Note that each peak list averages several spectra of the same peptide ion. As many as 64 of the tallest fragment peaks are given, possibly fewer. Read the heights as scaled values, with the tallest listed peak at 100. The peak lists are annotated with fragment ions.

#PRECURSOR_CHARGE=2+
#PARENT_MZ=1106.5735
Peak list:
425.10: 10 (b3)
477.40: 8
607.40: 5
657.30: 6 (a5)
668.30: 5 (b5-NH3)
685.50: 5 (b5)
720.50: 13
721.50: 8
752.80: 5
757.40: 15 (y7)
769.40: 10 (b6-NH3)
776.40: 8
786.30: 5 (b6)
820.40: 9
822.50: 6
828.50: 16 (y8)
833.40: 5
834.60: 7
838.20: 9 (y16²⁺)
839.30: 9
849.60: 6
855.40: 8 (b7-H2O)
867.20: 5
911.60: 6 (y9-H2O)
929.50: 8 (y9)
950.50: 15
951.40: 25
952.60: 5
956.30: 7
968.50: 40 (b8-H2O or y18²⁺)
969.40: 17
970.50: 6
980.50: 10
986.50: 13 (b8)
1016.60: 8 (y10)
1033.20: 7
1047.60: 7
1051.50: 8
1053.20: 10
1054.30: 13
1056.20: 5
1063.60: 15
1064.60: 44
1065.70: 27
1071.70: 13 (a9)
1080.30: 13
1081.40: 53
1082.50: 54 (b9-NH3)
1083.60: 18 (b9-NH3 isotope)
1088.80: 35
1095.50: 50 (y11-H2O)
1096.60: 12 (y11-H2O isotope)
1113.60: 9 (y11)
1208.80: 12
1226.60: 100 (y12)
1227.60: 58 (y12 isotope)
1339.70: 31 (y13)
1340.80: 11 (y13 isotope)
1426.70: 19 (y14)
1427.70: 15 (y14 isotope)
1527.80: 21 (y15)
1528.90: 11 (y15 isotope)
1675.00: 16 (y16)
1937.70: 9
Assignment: NYFLFTSLLPSTATGSVHTR (99%)
Chemical formula: C101H154N26O30; Calculated monoisotopic mass: 2211.1324 Da; Explained intensity: 58%; Backbone bonds with an ion: 11 of 19; Protein match: Probable NADH-ubiquinone oxidoreductase C3A11.07, mitochondrial (SPAC3A11.07, O14121); Position in protein: 124-143; Protein's organism: Schizosaccharomyces pombe

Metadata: The analysed material came from Schizosaccharomyces pombe. Fragmentation: CID. Fragment masses are of low resolution, good to about 0.5 m/z.